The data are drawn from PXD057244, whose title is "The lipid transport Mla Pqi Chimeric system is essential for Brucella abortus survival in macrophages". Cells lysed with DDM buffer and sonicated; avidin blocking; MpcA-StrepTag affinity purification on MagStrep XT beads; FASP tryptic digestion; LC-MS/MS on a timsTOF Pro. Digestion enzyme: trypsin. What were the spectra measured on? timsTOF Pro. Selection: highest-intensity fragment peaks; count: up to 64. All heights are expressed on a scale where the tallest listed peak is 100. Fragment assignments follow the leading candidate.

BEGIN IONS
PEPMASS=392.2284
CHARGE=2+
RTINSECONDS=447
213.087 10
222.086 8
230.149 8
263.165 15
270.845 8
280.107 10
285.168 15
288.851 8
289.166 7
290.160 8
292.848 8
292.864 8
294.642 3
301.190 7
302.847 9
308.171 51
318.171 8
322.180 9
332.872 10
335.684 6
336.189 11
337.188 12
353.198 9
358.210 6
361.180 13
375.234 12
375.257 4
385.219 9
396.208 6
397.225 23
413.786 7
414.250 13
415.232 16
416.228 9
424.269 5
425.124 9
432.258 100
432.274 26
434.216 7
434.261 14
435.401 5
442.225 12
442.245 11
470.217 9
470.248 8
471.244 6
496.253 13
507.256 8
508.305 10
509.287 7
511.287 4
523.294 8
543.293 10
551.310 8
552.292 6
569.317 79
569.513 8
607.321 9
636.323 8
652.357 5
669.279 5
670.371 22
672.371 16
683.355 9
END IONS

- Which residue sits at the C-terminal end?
  Arginine, written R.

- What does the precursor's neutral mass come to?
  782.442 Da, calculated as (m/z − 1.00728) × 2.

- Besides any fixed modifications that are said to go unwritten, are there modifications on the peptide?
  No, there is none to report.

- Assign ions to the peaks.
  375.234 y3; 432.258 y4; 569.317 y5; 670.371 y6; 335.684 y6++; 358.210 y3-NH3; 414.250 y4-H2O; 415.232 y4-NH3; 551.310 y5-H2O; 552.292 y5-NH3; 652.357 y6-H2O; 308.171 HGL internal

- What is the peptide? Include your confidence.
    LTHGLSR, probability 0.98

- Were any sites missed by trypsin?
  There are none.

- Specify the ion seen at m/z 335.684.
  That's y6++ at m/z 335.684, in other words the last 6 residues (THGLSR), charge 2+.